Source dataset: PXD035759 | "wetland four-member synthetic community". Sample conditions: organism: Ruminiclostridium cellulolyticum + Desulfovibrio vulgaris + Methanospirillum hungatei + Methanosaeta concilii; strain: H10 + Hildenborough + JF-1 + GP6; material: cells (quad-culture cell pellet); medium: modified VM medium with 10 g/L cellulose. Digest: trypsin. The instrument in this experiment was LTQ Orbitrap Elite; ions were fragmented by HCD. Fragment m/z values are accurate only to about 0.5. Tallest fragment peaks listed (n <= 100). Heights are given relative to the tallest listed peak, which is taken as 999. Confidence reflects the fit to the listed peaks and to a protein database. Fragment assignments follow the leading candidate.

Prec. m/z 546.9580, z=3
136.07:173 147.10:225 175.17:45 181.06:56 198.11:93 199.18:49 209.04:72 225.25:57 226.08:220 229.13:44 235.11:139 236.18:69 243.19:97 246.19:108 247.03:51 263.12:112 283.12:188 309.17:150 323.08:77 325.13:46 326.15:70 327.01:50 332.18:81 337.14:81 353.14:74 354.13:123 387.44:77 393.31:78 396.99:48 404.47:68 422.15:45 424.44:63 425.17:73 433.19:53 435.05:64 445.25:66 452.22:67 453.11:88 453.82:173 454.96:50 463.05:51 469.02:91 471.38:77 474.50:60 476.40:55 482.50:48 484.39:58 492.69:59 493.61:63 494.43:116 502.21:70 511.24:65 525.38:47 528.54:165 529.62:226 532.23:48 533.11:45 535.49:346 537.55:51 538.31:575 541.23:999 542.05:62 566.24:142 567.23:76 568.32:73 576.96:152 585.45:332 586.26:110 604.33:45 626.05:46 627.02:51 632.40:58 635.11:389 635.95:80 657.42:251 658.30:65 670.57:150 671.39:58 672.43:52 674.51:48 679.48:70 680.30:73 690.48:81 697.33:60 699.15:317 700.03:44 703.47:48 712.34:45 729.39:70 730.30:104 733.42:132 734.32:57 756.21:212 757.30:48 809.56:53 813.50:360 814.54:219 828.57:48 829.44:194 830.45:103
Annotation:
147.10: y1 +K
246.19: y2 +V
393.31: y3 +F
494.43: y4 +T
657.42: y5 +Y
813.50: y7 +GV
528.54: y9 2+ +NK
585.45: y10 2+ +N
635.11: y11 2+ +V
670.57: y12 2+ +A
699.15: y13 2+ +G
243.19: b2 +QN
226.08: b2-NH3
283.12: b3-NH3
354.13: b4-NH3
566.24: b6-H2O
756.21: y14 2+ or y6
541.23: p-H2O 3+
136.07: imm. Y
658.30: y5 13C
814.54: y7 13C
Top hit: QNGAVNNKGVYTFVK (prob. 0.99)
Modifications: none; Chemical formula: C73H115N21O22; Matched intensity: 43%; Protein's organism: Ruminiclostridium cellulolyticum; Precursor neutral mass: 1637.852 Da; Termini: one end was not made by the enzyme; Residues the ladder does not order: Q1-N2, N7-K8, G9-V10